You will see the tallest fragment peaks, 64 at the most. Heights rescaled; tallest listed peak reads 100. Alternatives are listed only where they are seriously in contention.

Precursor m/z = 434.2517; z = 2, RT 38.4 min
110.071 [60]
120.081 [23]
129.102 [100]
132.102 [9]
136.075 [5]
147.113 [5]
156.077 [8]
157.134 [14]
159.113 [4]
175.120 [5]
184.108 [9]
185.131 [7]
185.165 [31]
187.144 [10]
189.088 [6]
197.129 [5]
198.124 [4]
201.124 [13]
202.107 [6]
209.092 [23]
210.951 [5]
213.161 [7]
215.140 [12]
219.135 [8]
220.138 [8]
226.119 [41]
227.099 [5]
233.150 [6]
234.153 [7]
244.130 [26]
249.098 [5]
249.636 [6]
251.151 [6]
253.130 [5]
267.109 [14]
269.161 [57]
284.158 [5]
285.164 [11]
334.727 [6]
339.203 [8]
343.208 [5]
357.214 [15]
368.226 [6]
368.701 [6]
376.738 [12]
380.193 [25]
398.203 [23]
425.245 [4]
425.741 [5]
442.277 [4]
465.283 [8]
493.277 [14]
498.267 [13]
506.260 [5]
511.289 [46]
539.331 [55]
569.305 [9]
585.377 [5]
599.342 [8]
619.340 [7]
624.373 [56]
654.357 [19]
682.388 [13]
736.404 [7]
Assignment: DKIIEHL, confident
Modified residues: none
Elemental formula: C39H66N10O12
Theoretical neutral mass: 866.4862 Da
Error: +3.1 ppm
Bond coverage: 6 of 6
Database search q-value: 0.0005
Precursor neutral mass: 866.489 Da
Cleavage: one end was not made by the enzyme
Order taken from the database: none
Peak labels:
ion	m/z
y1	132.102
y2	269.161
y3	398.203
y4	511.289
y5	624.373
y6^2	376.738
b2	244.130
b3	357.214
b5	599.342
b6	736.404
b6^2	368.701
y2-H2O	251.151
y3-H2O	380.193
y4-H2O	493.277
y6-NH3^2	368.226
b2-H2O	226.119
b3-H2O	339.203
precursor-H2O^2	425.245
precursor-NH3^2	425.741
EH-H2O internal	249.098
EH internal	267.109
immonium H	110.071

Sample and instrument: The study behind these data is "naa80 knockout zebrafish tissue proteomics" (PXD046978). Sample species: Danio rerio. Sample conditions: material: gut; genotype: wild type. Proteins were proteolysed with trypsin. MS2 spectra: HCD, acquired on Orbitrap Exploris 480.